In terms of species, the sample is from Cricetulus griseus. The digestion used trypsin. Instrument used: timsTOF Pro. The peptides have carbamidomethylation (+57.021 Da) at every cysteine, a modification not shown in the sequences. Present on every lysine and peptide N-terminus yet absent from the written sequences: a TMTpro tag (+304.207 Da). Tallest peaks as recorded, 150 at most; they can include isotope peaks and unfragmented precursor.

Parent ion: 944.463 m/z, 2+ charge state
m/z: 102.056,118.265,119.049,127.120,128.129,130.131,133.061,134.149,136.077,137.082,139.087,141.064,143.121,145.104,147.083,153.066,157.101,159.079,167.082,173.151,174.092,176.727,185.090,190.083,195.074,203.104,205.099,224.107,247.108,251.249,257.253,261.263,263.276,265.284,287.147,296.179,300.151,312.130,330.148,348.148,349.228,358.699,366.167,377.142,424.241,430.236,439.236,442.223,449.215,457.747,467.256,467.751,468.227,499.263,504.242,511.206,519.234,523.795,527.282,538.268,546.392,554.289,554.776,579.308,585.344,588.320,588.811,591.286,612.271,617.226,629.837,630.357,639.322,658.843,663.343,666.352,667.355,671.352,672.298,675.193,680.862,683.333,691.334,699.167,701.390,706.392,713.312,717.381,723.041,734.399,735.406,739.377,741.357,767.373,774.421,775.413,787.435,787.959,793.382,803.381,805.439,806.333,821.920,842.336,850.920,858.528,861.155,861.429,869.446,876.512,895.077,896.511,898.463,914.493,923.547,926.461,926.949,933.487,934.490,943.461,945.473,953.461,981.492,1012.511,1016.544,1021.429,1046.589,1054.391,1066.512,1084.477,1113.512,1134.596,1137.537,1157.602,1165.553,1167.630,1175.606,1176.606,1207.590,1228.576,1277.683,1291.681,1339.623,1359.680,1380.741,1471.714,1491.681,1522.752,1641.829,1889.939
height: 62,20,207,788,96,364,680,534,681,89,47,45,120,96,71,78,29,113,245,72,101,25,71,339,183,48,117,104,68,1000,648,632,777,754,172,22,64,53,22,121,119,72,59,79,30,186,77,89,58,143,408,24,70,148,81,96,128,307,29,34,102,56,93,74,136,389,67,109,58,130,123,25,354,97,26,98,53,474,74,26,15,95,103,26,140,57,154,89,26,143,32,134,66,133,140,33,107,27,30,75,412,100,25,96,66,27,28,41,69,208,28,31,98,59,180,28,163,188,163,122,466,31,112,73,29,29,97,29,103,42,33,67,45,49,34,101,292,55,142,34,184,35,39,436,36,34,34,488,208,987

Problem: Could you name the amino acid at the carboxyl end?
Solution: The residue is asparagine (N).

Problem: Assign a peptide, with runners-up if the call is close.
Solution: TSGPSAAGLETTYTGGN
Estimated confidence: confident
Other candidates: -

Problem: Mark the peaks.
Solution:
tag reporter 127.12
Y immonium 136.08
tag reporter 134.15
b13-H2O 1522.75
b6 805.44
tag reporter 130.13
y2 190.08
b10 1175.61
b14 1641.83
b8 933.49
b8 13C 934.49
y7 713.31
b5 734.40
y4 348.15
b6-H2O 787.44
b9 1046.59
tag reporter 128.13
y5 511.21
y8 842.34
Y immonium 13C 137.08
y3 247.11
E immonium 102.06
y6 612.27
b10 13C 1176.61
b10-H2O 1157.60
b5 13C 735.41

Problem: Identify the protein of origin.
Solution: Protein dopey-1 isoform X1 (Dop1a, A0A9J7FS37), residues 2254 to 2270 (shared; other genes: 1).

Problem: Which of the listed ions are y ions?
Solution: y2, y3, y4, y5, y6, y7 and y8.